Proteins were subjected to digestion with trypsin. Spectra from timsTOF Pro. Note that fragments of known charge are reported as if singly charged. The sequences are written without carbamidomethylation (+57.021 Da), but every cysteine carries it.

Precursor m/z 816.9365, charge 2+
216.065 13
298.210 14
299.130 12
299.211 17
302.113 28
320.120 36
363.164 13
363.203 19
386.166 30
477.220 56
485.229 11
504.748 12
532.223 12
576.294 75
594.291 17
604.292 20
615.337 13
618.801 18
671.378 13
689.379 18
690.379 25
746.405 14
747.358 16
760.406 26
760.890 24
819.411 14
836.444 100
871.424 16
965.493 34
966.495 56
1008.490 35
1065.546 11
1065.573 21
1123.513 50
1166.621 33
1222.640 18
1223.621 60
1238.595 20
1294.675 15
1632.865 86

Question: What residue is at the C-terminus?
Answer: R (arginine).

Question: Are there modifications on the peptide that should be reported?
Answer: Modifications to report: none.

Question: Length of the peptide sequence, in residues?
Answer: A total of 13 residues.

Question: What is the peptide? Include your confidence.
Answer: LALVIDHEQYLYR - confident, 99%

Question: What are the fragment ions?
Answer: 1632.865: precursor; 1123.513: y8; 1008.490: y7; 760.406: y12++; 618.801: y9++; 871.424: y6; 298.210: b3; 504.748: y7++

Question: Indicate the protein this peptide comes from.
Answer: Disintegrin and metalloproteinase domain-containing protein 24 (Adam24, Q9R160), residues 212 to 224.

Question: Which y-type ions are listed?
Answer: y6, y7, y8, y9 and y12.